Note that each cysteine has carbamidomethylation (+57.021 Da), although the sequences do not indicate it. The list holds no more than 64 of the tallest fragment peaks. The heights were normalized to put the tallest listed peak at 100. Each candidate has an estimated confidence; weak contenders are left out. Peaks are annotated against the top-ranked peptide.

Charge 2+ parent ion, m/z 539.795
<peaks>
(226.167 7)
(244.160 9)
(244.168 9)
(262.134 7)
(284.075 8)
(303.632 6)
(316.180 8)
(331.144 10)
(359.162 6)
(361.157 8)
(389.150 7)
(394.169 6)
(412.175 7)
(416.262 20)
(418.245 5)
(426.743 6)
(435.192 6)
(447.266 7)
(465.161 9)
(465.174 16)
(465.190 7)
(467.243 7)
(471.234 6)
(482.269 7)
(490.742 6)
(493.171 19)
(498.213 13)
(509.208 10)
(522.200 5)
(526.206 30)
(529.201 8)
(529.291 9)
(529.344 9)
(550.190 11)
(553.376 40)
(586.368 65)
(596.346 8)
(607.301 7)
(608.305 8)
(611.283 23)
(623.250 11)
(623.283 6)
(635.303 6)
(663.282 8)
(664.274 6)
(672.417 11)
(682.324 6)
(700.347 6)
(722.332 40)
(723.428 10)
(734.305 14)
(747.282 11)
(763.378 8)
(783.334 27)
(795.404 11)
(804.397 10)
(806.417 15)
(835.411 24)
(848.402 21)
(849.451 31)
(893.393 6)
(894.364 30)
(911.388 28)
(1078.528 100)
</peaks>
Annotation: {"y(2)": 244.168, "a(3)": 361.157, "b(3)": 389.150, "y(8)++": 482.269, "a(4)": 498.213, "b(4)": 526.206, "y(5)": 553.376, "b(5)": 623.250, "b(6)": 722.332, "b(7)": 835.411}
Rank 1: DLCHPVLPK
Probability correct: 98%
Matched intensity: 21%
Backbone bonds with an ion: 6 of 8
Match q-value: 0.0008
Measured neutral mass: 1077.575 Da
Stretches of unproven order: L2-C3, P8-K9

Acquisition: Enzyme: trypsin. Acquired on timsTOF Pro.